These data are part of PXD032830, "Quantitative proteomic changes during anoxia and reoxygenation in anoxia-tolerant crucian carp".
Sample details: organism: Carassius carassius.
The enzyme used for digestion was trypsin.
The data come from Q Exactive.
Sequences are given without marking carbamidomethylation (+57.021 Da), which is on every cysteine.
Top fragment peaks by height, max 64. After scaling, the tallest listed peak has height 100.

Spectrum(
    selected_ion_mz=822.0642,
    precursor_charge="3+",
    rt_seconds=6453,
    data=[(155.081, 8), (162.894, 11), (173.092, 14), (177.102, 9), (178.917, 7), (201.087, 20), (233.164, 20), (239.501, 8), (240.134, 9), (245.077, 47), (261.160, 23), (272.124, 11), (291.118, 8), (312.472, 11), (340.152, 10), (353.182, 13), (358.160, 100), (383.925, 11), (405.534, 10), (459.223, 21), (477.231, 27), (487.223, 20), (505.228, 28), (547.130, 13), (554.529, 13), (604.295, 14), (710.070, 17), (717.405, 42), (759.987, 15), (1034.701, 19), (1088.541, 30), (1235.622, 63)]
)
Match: EAAVDNGSDELKFQQDLMNIAR - 0.60 / something else - 0.40
Observed mass: 2463.171 Da
Explained peaks: 173.092 is a2, 201.087 is b2, 272.124 is b3, 340.152 is DEL-H2O internal, 353.182 is b4-H2O, 358.160 is DEL internal, 717.405 is y6, 1088.541 is y9, 1235.622 is y10